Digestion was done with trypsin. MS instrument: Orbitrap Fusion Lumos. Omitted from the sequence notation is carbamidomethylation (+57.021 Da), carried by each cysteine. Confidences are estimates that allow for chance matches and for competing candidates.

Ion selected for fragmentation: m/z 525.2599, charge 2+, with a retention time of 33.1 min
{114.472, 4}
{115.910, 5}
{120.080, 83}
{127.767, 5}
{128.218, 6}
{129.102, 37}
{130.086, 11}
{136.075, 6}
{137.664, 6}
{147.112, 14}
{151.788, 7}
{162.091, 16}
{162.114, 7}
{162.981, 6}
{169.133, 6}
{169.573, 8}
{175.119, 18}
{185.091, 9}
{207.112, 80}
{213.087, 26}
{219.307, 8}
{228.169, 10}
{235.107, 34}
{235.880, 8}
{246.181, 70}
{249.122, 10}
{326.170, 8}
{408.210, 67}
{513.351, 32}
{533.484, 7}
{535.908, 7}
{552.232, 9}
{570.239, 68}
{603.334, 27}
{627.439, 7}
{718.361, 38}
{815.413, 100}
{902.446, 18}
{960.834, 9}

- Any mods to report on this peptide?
  No reportable modification.

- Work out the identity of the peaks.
  147.112  y1
246.181  y2
603.334  y5
718.361  y6
815.413  y7
408.210  y7++
902.446  y8
235.107  b2
129.102  y1-H2O
130.086  y1-NH3
228.169  y2-H2O
207.112  a2
185.091  internal-SP
213.087  internal-PD
326.170  internal-PDI
570.239  internal-PDIED
120.080  imm F

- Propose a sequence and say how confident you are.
  1. FSPDIEDVK, 99%

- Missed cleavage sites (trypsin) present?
  None present.

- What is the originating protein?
  ATPase associated with various cellular activities, AAA_3 (Fjoh_1950, A5FII6), residues 277 to 285.

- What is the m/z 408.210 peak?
  The identity of the m/z 408.210 peak is y7++: the last 7 residues (PDIEDVK), charge 2+.

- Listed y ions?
  y1, y2, y5, y6, y7 and y8.